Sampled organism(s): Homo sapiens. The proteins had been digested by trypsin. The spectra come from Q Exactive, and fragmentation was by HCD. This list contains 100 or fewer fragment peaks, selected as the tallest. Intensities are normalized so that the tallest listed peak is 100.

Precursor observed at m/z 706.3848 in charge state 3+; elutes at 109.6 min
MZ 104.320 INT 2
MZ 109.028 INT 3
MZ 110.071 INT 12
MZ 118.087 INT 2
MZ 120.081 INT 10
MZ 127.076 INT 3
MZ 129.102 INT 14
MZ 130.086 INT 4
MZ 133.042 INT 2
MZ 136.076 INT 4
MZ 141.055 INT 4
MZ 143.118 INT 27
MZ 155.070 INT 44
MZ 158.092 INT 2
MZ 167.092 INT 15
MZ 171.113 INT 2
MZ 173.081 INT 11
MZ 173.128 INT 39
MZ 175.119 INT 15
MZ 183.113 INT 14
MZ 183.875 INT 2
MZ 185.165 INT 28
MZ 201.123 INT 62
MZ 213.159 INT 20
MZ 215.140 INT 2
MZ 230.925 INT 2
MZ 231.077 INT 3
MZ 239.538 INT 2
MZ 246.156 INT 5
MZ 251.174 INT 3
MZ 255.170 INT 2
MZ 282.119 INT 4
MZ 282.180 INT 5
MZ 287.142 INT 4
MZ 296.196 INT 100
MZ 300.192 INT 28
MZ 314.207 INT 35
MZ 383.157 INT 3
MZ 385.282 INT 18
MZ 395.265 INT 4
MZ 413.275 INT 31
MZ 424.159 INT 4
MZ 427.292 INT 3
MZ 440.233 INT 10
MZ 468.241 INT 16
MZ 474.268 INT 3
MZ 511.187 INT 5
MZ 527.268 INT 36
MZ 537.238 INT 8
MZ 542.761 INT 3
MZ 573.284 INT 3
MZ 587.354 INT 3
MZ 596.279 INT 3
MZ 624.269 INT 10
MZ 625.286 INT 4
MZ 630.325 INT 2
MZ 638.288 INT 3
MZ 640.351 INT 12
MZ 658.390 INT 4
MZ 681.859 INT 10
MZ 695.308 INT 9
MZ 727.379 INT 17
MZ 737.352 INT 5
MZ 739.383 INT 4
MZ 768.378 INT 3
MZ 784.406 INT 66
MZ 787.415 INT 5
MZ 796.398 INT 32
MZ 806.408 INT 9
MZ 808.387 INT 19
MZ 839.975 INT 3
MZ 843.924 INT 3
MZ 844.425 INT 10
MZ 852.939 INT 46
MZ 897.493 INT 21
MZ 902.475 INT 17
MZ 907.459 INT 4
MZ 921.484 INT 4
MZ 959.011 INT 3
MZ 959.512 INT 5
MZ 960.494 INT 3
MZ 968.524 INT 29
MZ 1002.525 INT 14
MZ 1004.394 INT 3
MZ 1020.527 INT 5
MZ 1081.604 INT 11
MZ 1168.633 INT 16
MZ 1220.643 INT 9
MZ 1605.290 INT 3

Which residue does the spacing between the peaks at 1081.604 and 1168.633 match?
The residue mass of serine (S) is 87.032, which matches the gap of 87.029.

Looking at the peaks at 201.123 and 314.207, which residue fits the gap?
Gap of 113.084 observed, consistent with residue mass 113.084 for leucine or isoleucine (L/I).

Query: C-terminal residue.
R, arginine.

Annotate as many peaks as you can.
175.119: y1 +R, 246.156: y2 +A, 440.233: y4 +GH, 527.268: y5 +S, 640.351: y6 +I, 727.379: y7 +S, 784.406: y8 +G, 897.493: y9 +I, 968.524: y10 +A, 1081.604: y11 +L, 1168.633: y12 +S, 681.859: y13^2+ +H(cam), 739.383: y14^2+ +D, 796.398: y16^2+ +GG, 852.939: y17^2+ +L, 902.475: y18^2+ +V, 959.011: y19^2+ +L, 1002.525: y20^2+ +S, 201.123: b2 +IS, 314.207: b3 +L, 413.275: b4 +V, 1220.643: b12, 158.092: y1-NH3, 843.924: y17-H2O^2+, 844.425: y17-NH3^2+, 183.113: b2-H2O, 296.196: b3-H2O, 395.265: b4-H2O, 173.128: a2, 385.282: a4, 143.118: int(LG-CO), 171.113: int(LG), 185.165: int(LV-CO), 213.159: int(LV), 282.119: int(H(cam)S), 282.180: int(SLV-H2O), 300.192: int(SLV), 424.159: int(GGDH(cam)), 110.071: immonium H, 959.512: y19^2+ 13C

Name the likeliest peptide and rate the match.
- ISLVLGGDH(cam)SLAIGSISGHAR (90%)

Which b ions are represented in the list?
b2, b3, b4 and b12.